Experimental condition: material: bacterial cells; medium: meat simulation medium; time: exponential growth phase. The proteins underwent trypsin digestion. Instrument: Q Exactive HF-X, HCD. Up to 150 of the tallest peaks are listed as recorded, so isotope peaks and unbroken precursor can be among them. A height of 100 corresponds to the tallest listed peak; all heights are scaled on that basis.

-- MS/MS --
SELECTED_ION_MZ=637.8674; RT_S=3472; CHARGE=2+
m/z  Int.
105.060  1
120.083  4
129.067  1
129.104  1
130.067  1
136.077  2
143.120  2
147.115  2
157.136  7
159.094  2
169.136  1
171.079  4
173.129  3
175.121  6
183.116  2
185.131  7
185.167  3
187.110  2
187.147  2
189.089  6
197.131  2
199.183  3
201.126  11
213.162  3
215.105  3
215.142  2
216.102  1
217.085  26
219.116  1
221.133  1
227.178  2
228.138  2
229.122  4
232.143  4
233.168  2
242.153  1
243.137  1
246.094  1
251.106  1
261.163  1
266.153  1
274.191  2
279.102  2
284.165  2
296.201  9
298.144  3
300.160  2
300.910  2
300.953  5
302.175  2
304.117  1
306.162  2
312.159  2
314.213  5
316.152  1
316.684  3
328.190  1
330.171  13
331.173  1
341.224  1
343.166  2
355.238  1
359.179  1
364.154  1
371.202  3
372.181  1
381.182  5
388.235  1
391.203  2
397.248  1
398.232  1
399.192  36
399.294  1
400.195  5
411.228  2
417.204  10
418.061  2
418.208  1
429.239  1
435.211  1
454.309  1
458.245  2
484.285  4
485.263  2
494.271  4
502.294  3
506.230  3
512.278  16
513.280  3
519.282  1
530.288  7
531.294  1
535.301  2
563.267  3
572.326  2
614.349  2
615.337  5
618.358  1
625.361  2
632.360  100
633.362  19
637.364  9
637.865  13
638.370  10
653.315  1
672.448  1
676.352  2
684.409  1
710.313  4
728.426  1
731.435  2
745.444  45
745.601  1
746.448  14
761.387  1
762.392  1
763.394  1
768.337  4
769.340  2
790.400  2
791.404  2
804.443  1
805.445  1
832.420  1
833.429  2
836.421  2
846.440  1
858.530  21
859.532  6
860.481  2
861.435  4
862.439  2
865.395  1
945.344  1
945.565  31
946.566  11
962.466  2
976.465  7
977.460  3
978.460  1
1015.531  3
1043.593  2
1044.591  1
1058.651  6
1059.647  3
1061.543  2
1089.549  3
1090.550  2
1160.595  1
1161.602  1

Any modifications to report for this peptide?
None to report.

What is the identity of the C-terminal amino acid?
Arginine, i.e. R.

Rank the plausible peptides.
TDLSIIPFGGVR
Reliability: secure

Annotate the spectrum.
| m/z | ion |
|---|---|
| 632.360 | y6+ |
| 745.444 | y7+ |
| 399.192 | b4-H2O+ |
| 945.565 | y9+ |
| 217.085 | b2+ |
| 858.530 | y8+ |
| 633.362 | y6+ iso1 |
| 512.278 | b5-H2O+ |
| 746.448 | y7+ iso1 |
| 637.865 | parent++ |
| 330.171 | b3+ |
| 946.566 | y9+ iso1 |
| 201.126 | int. LS |
| 638.370 | parent++ iso1 |
| 417.204 | b4+ |
| 296.201 | int. LSI-H2O |
| 530.288 | b5+ |
| 189.089 | a2+ |
| 859.532 | y8+ iso1 |
| 175.121 | y1+ |
| 1058.651 | y10+ |
| 615.337 | y6-NH3+ |
| 314.213 | int. LSI |
| 400.195 | b4-H2O+ iso1 |
| 229.122 | int. DL |
| 120.083 | Imm-F |
| 502.294 | a5+ |
| 199.183 | int. II-CO |
| 173.129 | int. LS-CO |
| 1059.647 | y10+ iso1 |
| 316.684 | y6++ |
| 513.280 | b5-H2O+ iso1 |
| 298.144 | int. DLS-H2O |
| 183.116 | int. LS-H2O |
| 227.178 | int. II |
| 312.159 | b3-H2O+ |
| 625.361 | b6-H2O+ |
| 274.191 | y2+ |
| 535.301 | y5+ |
| 302.175 | a3+ |
| 458.245 | int. PFGGV |
| 316.152 | int. DLS |
| 418.208 | b4+ iso1 |
| 531.294 | b5+ iso1 |
| 331.173 | b3+ iso1 |
| 388.235 | y4+ |
| 429.239 | int. DLSI |

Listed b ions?
b2, b3, b4 and b5.

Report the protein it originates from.
Ribonuclease J (KII88_04540, A0AB35FZ34, Leuconostoc gelidum), residues 2 to 13 (shared; other genes: 2).

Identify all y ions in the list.
y1, y2, y4, y5, y6, y7, y8, y9 and y10.

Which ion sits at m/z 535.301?
m/z 535.301, ion y5+, the last 5 residues (FGGVR), charge 1+.